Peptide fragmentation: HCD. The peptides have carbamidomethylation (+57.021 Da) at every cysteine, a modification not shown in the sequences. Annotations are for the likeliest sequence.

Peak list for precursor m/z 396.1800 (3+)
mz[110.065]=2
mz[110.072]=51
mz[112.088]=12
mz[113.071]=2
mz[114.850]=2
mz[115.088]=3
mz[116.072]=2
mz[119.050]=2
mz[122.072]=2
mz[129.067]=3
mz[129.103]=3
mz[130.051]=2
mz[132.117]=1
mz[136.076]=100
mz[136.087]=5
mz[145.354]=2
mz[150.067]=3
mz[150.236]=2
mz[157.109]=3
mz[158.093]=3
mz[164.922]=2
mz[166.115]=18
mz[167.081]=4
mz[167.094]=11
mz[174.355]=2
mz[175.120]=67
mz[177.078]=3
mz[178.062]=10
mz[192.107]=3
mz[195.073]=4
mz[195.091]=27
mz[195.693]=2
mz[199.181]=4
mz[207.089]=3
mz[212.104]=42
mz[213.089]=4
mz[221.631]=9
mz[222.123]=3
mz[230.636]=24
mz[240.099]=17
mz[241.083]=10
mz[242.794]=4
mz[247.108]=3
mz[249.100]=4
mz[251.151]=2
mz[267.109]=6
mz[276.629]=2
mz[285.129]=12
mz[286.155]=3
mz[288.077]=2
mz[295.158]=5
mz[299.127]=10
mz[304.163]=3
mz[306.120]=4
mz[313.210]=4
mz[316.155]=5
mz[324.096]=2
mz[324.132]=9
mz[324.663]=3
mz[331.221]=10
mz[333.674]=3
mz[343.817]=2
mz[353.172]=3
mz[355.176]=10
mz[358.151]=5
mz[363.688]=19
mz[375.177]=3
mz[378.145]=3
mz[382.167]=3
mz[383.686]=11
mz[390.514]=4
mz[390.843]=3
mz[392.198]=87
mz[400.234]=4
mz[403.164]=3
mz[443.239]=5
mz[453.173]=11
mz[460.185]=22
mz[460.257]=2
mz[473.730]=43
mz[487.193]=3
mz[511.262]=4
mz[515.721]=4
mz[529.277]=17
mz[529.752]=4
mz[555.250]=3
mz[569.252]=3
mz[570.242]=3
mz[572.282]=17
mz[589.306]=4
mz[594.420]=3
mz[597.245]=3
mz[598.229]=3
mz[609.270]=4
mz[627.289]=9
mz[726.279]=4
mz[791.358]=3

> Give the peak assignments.
175.120 y1 +R | 331.221 y2 +R | 166.115 y2++ | 230.636 y3++ +E | 589.306 y4 +E | 295.158 y4++ | 363.688 y5++ +H | 392.198 y6++ +G | 473.730 y7++ +Y | 316.155 y7+++ | 241.083 b2 +[Gln->pyro-Glu]-QE | 598.229 b5 +YGH | 157.109 y1-H2O | 158.093 y1-NH3 | 313.210 y2-H2O | 443.239 y3-NH3 | 221.631 y3-H2O++ | 222.123 y3-NH3++ | 572.282 y4-NH3 | 286.155 y4-H2O++ | 355.176 y5-NH3++ | 383.686 y6-NH3++ | 213.089 a2 | 249.100 int(HE-H2O) | 267.109 int(HE) | 306.120 int(GHE-H2O) | 324.132 int(GHE) | 358.151 int(YGH) | 453.173 int(GHEE) | 487.193 int(EYGH) | 110.072 imm. H | 112.088 imm. R-NH3 | 136.076 imm. Y

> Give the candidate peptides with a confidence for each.
  [Gln->pyro-Glu]-QEYGHEERR | 99%